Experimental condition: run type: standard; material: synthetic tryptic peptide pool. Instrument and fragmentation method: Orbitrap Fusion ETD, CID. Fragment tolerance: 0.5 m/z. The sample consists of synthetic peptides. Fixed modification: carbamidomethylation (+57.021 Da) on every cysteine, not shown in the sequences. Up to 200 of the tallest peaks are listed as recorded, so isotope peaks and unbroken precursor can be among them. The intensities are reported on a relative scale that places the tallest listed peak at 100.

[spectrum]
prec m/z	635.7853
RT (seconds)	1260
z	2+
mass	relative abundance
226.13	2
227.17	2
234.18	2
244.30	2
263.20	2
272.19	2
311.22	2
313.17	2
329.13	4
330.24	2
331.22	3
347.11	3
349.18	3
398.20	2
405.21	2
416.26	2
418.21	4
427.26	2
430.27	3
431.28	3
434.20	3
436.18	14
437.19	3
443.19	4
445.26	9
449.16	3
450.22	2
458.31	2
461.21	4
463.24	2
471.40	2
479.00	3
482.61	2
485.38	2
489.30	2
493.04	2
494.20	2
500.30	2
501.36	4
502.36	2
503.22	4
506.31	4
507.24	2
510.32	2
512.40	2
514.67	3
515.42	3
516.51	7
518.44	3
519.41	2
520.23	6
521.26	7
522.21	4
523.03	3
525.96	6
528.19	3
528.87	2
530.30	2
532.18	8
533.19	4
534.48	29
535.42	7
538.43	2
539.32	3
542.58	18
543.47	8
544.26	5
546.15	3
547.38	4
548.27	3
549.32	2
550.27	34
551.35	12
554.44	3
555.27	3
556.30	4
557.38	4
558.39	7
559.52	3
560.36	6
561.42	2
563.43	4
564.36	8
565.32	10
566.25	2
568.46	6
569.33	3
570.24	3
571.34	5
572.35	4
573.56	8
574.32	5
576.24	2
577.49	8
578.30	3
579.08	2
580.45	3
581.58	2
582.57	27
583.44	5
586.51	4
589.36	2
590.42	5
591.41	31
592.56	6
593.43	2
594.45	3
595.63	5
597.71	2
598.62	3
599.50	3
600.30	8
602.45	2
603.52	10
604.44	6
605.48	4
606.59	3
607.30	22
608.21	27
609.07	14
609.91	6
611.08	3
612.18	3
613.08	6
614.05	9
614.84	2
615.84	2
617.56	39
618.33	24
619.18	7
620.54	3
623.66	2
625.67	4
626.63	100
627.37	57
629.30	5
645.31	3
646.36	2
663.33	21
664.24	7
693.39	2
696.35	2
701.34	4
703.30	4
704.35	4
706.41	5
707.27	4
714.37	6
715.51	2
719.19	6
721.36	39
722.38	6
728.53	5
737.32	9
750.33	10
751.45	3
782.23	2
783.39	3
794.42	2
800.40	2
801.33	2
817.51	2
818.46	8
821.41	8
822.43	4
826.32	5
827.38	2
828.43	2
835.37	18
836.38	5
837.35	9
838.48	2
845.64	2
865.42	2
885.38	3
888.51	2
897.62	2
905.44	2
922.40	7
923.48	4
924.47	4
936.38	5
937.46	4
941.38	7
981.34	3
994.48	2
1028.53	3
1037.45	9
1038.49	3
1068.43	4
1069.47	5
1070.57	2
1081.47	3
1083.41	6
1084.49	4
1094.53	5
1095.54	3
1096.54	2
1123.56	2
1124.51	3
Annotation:
y3: 234.18
y4: 349.18
y5: 436.18
y6: 550.27
y7: 663.33
y9: 941.38
y10: 1069.47
b4: 445.26
b5: 608.21
b6: 721.36
b7: 835.37
b8: 922.40
b9: 1037.45
b10: 1094.53
b11^2: 591.41
y6-18: 532.18
y7-18: 645.31
b7-17: 818.46
b8-17: 905.44
p-18^2: 626.63
y5+i: 437.19
y6+i: 551.35
b5+i: 609.07
y7+i: 664.24
b6+i: 722.38
b7+i: 836.38
b9+i: 1038.49
y10+i: 1070.57
b10+i: 1095.54
Rank 1: SNKDYLNSDGSA
ID confidence: firm, 99%
Mods: none
Calculated monoisotopic mass: 1269.5473 Da
Cleavages seen: 10 of 11
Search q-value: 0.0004